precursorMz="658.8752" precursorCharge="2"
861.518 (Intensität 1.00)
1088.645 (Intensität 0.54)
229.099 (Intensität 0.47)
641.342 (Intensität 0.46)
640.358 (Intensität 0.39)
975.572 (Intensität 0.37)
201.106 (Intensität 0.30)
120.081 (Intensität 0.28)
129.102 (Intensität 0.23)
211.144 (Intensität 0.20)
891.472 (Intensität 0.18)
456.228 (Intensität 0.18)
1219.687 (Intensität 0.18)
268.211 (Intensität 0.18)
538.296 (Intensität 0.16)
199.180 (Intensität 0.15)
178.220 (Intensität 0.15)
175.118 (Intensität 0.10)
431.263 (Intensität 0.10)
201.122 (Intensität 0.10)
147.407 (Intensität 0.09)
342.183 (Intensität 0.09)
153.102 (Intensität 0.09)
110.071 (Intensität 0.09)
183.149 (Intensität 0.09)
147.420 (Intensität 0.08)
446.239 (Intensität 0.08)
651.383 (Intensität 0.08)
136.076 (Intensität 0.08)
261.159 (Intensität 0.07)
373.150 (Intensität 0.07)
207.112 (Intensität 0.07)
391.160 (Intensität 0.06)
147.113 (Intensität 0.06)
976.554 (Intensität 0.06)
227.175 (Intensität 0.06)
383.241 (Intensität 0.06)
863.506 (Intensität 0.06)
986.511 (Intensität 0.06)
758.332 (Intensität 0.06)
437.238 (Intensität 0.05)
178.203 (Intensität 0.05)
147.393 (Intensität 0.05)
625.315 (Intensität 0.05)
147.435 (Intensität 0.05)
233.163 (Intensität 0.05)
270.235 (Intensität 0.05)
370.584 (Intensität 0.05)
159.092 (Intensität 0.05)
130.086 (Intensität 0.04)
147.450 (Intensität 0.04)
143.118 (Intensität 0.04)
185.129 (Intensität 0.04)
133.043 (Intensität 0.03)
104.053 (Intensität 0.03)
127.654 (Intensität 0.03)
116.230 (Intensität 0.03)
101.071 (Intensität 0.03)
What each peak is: 104.05 (imm. M) | 136.08 (imm. Y) | 175.12 (y1) | 183.15 (internal-PL-CO) | 199.18 (internal-LI-CO) | 201.11 (a2) | 201.12 (internal-SL) | 211.14 (internal-PL) | 227.18 (internal-LI) | 229.10 (b2) | 342.18 (b3) | 431.26 (y7^2) | 456.23 (b4) | 538.30 (y4) | 651.38 (y5) | 861.52 (y7) | 1088.65 (y9) | 1219.69 (y10)
Match: PMLNPLIYSLR
Confidence in the match: 60%
Runners-up: PMLNPIIYSLR - 25%; PMLNPILYSLR - 15%
The sequence fits with Ile and with Leu.

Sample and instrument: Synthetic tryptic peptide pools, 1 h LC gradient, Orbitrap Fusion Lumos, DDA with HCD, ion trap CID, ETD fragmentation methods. Sample conditions: run type: standard; material: synthetic tryptic peptide pool. Fragment ions were generated by HCD. Sample: chemically synthesised peptides.